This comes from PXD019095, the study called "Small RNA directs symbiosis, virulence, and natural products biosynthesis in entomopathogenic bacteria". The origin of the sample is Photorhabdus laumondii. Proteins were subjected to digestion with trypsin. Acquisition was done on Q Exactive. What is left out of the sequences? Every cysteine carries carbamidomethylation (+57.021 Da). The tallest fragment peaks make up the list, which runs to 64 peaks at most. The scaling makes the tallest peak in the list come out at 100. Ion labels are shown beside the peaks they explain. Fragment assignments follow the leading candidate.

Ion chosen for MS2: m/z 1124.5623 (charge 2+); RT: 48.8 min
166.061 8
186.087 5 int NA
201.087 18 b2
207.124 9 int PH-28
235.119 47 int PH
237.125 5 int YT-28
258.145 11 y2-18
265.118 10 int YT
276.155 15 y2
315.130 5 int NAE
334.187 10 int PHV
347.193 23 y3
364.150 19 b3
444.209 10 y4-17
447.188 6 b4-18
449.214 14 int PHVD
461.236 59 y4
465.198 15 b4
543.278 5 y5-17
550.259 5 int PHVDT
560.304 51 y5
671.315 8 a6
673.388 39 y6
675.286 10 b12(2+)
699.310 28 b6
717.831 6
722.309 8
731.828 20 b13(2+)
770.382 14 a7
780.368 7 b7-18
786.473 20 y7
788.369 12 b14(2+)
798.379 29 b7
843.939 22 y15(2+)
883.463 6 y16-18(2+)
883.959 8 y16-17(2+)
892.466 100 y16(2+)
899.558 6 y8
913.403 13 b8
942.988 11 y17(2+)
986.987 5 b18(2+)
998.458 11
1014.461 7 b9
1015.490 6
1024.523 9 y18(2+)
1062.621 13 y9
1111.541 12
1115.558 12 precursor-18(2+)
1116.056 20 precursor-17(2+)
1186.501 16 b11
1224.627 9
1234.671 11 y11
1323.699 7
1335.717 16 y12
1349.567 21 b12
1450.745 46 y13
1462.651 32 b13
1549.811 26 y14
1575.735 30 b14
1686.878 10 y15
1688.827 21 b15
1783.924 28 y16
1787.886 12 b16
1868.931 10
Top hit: AEYTPHVDTGDYIIIVNAEK
Posterior probability: 99%
PTMs: none
Chemical formula: C101H154N24O34
Bonds covered: 16 of 19
From protein: Large ribosomal subunit protein uL13 (rplM, Q7N078)
Location: 42-61
Observed mass: 2247.110 Da
Order not fixed by the main ion series: A1-E2, G10-D11, E19-K20